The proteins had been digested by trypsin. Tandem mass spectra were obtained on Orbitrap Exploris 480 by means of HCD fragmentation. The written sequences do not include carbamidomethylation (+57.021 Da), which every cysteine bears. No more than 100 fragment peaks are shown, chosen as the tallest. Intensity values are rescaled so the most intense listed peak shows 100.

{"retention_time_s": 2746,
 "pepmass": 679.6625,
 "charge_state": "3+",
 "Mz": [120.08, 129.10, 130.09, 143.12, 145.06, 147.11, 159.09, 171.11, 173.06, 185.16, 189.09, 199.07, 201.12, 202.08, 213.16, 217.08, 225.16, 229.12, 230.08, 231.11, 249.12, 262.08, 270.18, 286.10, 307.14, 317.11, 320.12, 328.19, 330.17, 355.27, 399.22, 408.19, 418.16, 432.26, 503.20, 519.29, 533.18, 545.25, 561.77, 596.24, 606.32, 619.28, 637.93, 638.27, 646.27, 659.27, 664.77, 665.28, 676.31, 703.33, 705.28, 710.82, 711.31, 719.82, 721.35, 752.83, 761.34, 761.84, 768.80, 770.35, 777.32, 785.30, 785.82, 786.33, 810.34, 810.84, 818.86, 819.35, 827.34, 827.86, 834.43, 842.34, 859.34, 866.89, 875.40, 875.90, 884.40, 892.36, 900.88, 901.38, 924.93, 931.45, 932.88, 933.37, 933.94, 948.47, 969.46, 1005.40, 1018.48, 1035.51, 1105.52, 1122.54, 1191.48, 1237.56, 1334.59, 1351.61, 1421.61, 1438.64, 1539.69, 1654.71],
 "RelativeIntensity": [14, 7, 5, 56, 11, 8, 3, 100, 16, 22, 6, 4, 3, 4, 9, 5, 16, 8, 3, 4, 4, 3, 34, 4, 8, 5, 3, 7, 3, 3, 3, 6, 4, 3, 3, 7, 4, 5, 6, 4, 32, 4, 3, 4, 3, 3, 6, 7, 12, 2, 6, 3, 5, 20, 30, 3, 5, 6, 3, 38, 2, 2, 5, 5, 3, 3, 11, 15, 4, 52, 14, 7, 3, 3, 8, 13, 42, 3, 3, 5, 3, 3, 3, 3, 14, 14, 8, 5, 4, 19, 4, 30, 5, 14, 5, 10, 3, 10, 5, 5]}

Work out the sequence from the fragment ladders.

Since the precursor at m/z 679.6625 has charge 3+, its neutral mass is 2035.966 Da.

With water plus a proton (19.018) as the starting point, the y ladder from the C-terminus reads:
y1 147.11: +128.09 = K
y3 432.26: +285.15 = a gap that fits E + R, or V + W (order open)
y4 519.29: +87.03 = S
y5 606.32: +87.03 = S
y6 721.35: +115.03 = D
y7 834.43: +113.08 = L/I
y8 948.47: +114.04 = N
y9 1035.51: +87.04 = S
y10 1122.54: +87.03 = S
y11 1237.56: +115.02 = D
y12 1351.61: +114.05 = N
y13 1438.64: +87.03 = S
y14 1539.69: +101.05 = T
y15 1654.71: +115.02 = D
The whole peptide (MH+) lies 382.26 above the last y ion, matching residues not identified by this step

b-ion series, N-terminus onward, starting at 1.007 (a proton):
b2 171.11: +170.10 = a gap that fits A + V, or G + L/I (order open)
b3 270.18: +99.07 = V

The complement of y 1654.71 lies 113.09 from b 270.18: L/I

Partial sequence: [170.10 Da]VLDTSNDSSNLDSS[285.15 Da]K. L = Leu or Ile.

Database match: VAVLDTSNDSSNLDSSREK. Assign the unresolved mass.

The gap of 170.10 is VA, calculated 170.106.
The gap of 285.15 is RE, calculated 285.144.
Peptide mass: 2035.966 Da (calculated).

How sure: 99%
Matched peaks: [(129.10, "y1-H2O"), (130.09, "y1-NH3"), (143.12, "a2"), (147.11, "y1"), (171.11, "b2"), (185.16, "internal-VL-CO"), (189.09, "internal-TS"), (199.07, "internal-DT-H2O"), (201.12, "internal-LD-CO"), (202.08, "internal-SN"), (213.16, "internal-VL"), (217.08, "internal-DT"), (229.12, "internal-LD"), (230.08, "internal-ND"), (270.18, "b3"), (317.11, "internal-SND"), (328.19, "internal-VLD"), (330.17, "internal-LDT"), (399.22, "internal-AVLD"), (418.16, "internal-DTSN"), (432.26, "y3"), (519.29, "y4"), (561.77, "y10++"), (606.32, "y5"), (619.28, "y11++"), (676.31, "y12++"), (703.33, "y6-H2O"), (710.82, "y13-H2O++"), (711.31, "y13-NH3++"), (719.82, "y13++"), (721.35, "y6"), (761.34, "y14-H2O++"), (761.84, "y14-NH3++"), (770.35, "y14++"), (818.86, "y15-H2O++"), (819.35, "y15-NH3++"), (827.86, "y15++"), (834.43, "y7"), (875.40, "y16-H2O++"), (875.90, "y16-NH3++"), (884.40, "y16++"), (924.93, "y17-H2O++"), (931.45, "y8-NH3"), (933.94, "y17++"), (948.47, "y8"), (969.46, "y18++"), (1018.48, "y9-NH3"), (1035.51, "y9"), (1105.52, "y10-NH3"), (1122.54, "y10"), (1237.56, "y11"), (1334.59, "y12-NH3"), (1351.61, "y12"), (1421.61, "y13-NH3"), (1438.64, "y13"), (1539.69, "y14"), (1654.71, "y15")]